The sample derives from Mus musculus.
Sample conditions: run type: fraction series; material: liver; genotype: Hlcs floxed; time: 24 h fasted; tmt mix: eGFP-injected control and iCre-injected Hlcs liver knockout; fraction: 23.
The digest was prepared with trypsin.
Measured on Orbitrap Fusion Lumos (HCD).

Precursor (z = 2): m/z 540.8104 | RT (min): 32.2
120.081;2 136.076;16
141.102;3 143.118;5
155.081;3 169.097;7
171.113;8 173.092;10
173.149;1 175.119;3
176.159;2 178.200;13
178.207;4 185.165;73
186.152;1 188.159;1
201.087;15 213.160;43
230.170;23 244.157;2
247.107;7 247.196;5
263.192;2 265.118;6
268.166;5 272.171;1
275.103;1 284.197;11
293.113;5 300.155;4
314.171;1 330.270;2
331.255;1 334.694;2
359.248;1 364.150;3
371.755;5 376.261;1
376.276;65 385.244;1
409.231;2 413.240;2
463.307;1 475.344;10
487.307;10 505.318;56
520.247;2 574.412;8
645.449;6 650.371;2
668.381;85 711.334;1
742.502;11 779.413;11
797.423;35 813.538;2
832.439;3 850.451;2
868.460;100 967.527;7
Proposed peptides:
  IVAEYEK[+229.1629], 99%
Modifications: a TMT 6/10/11-plex tag on K7; Molecular formula: C47[13C]4H82N9[15N]O15; Mass error: -0.3 ppm; Backbone bonds with an ion: 6 of 6; Neutral mass: 1079.606 Da; Residues whose order the peaks leave open: none
Assignments:
m/z 136.076: Y immonium
m/z 143.118: int VA-CO
m/z 171.113: int VA
m/z 173.092: int AE-CO
m/z 185.165: a2
m/z 201.087: int AE
m/z 213.160: b2
m/z 230.170: tag ion
m/z 265.118: int EY-CO
m/z 275.103: int EY-H2O
m/z 284.197: b3
m/z 293.113: int EY
m/z 300.155: int VAE
m/z 359.248: y1-NH3
m/z 364.150: int AEY
m/z 376.276: y1
m/z 385.244: a4
m/z 413.240: b4
m/z 487.307: y2-H2O
m/z 505.318: y2
m/z 650.371: y3-H2O
m/z 668.381: y3
m/z 779.413: y4-H2O
m/z 797.423: y4
m/z 850.451: y5-H2O
m/z 868.460: y5
m/z 967.527: y6